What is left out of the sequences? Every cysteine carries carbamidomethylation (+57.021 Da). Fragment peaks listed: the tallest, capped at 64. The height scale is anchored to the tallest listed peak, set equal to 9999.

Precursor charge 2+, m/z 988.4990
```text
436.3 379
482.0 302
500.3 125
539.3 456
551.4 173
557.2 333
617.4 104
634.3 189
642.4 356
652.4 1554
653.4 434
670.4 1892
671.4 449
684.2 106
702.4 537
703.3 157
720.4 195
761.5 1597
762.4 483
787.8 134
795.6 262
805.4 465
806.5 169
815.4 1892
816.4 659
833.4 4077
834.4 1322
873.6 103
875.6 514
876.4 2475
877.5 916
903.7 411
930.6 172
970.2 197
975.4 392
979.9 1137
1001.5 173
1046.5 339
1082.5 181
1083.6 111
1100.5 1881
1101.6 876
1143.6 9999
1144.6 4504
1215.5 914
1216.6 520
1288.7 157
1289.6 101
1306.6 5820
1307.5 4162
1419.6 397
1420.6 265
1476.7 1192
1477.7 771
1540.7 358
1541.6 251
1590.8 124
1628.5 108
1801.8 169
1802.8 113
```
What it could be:
1) DIASLGIYPAVDPLDSSSR (confidence 0.99)
Matched intensity: 90% | Backbone bonds with an ion: 10 of 18
Labelled peaks:
y4+	436.3
y7+	761.5
y8+	876.4
y9+	975.4
y10+	1046.5
y11+	1143.6
y12+	1306.6
y13+	1419.6
y14+	1476.7
y15++	795.6
b5+	500.3
b6+	557.2
b7+	670.4
b8+	833.4
b9+	930.6
b11+	1100.5
b12+	1215.5
b15+	1540.7
b6-H2O+	539.3
b7-H2O+	652.4
b8-H2O+	815.4
b11-H2O+	1082.5
a7+	642.4
a8+	805.4
b7-H2O+ M+1	653.4
b7+ M+1	671.4
y7+ M+1	762.4
b8+ M+1	834.4
y8+ M+1	877.5
b11-H2O+ M+1	1083.6
b11+ M+1	1101.6
y11+ M+1	1144.6
b12+ M+1	1216.6
y12+ M+1	1307.5
y13+ M+1	1420.6
y14+ M+1	1477.7
b15+ M+1	1541.6

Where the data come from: The protease used was trypsin. Peptides were fragmented with CID and the spectra were recorded on LTQ Orbitrap. MS2 resolution: low (0.5 m/z tolerance).